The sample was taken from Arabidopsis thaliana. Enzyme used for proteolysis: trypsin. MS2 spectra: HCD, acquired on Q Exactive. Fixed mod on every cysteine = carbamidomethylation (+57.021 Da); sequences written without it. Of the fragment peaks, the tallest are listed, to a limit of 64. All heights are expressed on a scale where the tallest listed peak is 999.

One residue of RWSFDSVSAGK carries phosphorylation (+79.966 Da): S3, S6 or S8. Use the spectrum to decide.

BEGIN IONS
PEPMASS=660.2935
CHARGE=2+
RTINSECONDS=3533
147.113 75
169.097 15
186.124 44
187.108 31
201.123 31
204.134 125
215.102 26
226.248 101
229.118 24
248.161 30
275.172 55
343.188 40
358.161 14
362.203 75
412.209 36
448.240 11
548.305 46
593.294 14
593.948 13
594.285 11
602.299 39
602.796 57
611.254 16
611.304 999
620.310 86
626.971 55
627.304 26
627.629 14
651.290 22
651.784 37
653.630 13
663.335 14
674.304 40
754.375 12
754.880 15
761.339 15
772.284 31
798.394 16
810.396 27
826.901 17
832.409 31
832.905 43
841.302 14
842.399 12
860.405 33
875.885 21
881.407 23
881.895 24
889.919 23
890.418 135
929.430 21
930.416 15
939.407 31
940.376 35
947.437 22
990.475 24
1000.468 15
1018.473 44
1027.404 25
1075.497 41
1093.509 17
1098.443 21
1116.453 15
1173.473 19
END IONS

Looking at y6 at 548.305, b5 at 772.284 and y8 at 810.396, the match is with S3, not with S6. S3, not S8, is consistent with y4 at 362.203, y6 at 548.305 and b5 at 772.284. Assigned site S3: RWS(+79.97)FDSVSAGK.

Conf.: confident, 99%
Explained peaks: 147.113 [y1] | 186.124 [y2-H2O] | 187.108 [y2-NH3] | 204.134 [y2] | 275.172 [y3] | 343.188 [b2] | 362.203 [y4] | 412.209 [b3-H3PO4] | 548.305 [y6] | 611.304 [precursor-H3PO4 2+] | 651.290 [precursor-H2O 2+] | 651.784 [precursor-NH3 2+] | 663.335 [y7] | 674.304 [b5-H3PO4] | 761.339 [b6-H3PO4] | 772.284 [b5] | 810.396 [y8] | 841.302 [b6-H2O] | 860.405 [b7-H3PO4] | 940.376 [b7-H2O] | 947.437 [b8-H3PO4] | 1018.473 [b9-H3PO4] | 1027.404 [b8-H2O] | 1075.497 [b10-H3PO4] | 1098.443 [b9-H2O] | 1116.453 [b9] | 1173.473 [b10]